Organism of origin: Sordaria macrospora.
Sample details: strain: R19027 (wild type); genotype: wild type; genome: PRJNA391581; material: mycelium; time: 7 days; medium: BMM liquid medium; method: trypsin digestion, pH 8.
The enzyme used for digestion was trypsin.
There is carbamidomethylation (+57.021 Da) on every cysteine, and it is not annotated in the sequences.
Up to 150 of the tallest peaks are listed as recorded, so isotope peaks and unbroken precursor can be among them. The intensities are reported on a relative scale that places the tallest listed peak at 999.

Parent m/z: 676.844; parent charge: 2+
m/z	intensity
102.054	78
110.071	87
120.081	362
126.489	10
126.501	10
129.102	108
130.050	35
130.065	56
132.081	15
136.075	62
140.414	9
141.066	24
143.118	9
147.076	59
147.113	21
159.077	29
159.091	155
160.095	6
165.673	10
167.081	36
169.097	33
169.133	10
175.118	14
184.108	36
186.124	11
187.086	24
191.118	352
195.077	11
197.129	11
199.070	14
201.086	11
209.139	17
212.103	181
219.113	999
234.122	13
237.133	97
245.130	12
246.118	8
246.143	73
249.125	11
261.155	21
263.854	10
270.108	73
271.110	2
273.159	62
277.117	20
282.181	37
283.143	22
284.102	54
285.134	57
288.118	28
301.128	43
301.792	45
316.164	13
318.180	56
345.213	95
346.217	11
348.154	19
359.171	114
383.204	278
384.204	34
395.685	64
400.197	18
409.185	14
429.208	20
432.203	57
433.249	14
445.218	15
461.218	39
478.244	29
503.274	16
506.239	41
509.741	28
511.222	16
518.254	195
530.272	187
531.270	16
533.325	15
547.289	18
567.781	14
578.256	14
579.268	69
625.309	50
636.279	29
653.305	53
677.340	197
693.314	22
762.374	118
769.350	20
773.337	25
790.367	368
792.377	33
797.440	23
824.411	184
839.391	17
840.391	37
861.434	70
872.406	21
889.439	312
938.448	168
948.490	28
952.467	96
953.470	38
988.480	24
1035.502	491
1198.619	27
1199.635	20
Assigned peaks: y1 at 147.076, y2 at 246.143, y3 at 383.204, y4 at 530.272, y6 at 824.411, y7 at 938.448, y8 at 1035.502, y8++ at 518.254, y9++ at 567.781, b2 at 219.113, b3 at 318.180, y1-NH3 at 130.050, y7-NH3++ at 461.218, y8-NH3++ at 509.741, b8-H2O at 952.467, a2 at 191.118, int VP-CO at 169.133, int PN-CO at 184.108, int VP at 197.129, int HV-CO at 209.139, int PN at 212.103, int HV at 237.133, int FH at 285.134, int PNF at 359.171, int FHV at 384.204, int NFF at 409.185, int FFH at 432.203, int PNFF at 506.239, int FFHV at 531.270, int FFFH at 579.268, int PNFFF at 653.305, int PNFFFH at 790.367, immonium H at 110.071, immonium F at 120.081, b8-H2O isotope at 953.470
Sequences that fit: {"FAVPNFFFHVQ": 0.99}
Formula: C69H89N15O14
Monoisotopic mass: 1351.6713 Da
Backbone bonds with an ion: 8 of 10
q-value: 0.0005
From protein: DUF1993 domain-containing protein (SMACR_03562, A0A8S9A592)
Protein's organism: Sordaria macrospora
Observed mass: 1351.673 Da
Specificity: one end was not made by the enzyme
Stretches of unproven order: F1-A2